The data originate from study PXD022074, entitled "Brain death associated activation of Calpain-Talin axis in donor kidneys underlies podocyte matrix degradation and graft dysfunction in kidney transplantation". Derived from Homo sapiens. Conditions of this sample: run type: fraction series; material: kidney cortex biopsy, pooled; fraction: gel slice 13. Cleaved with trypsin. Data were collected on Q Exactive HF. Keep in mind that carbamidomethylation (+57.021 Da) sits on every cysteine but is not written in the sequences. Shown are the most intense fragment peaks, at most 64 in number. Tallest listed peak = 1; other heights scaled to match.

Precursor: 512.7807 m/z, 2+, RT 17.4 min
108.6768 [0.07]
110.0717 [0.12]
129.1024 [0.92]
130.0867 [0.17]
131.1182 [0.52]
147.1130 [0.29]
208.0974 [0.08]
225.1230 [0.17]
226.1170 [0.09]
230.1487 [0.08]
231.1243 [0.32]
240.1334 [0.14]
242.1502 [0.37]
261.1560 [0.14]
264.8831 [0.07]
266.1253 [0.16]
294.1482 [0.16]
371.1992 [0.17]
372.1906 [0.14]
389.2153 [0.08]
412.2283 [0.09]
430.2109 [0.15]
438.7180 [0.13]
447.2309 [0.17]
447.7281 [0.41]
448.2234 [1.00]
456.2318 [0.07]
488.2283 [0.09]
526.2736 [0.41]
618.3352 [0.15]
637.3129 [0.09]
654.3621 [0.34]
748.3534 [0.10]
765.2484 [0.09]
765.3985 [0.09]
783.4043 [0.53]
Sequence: LQEKHQNK
Probability correct: 0.99
Precursor error: +0.7 ppm | Share of listed intensity explained: 57% | Backbone bonds with an ion: 6 of 7 | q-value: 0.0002 | From protein: Ankyrin repeat and SAM domain-containing protein 4B (ANKS4B, Q8N8V4) | Protein's organism: Homo sapiens | Precursor neutral mass: 1023.547 Da | Order not fixed by the main ion series: L1-Q2
Marked peaks:
y1-H2O: 129.1024
y6: 783.4043
y7-NH3^2: 447.7281
y4: 526.2736
b2: 242.1502
y5: 654.3621
y1: 147.1130
y7-H2O^2: 447.2309
b2-NH3: 225.1230
y1-NH3: 130.0867
int(HQ): 266.1253
b5-H2O: 618.3352
y2: 261.1560
y3-NH3: 372.1906
H immonium: 110.0717
y6-H2O: 765.3985
y3: 389.2153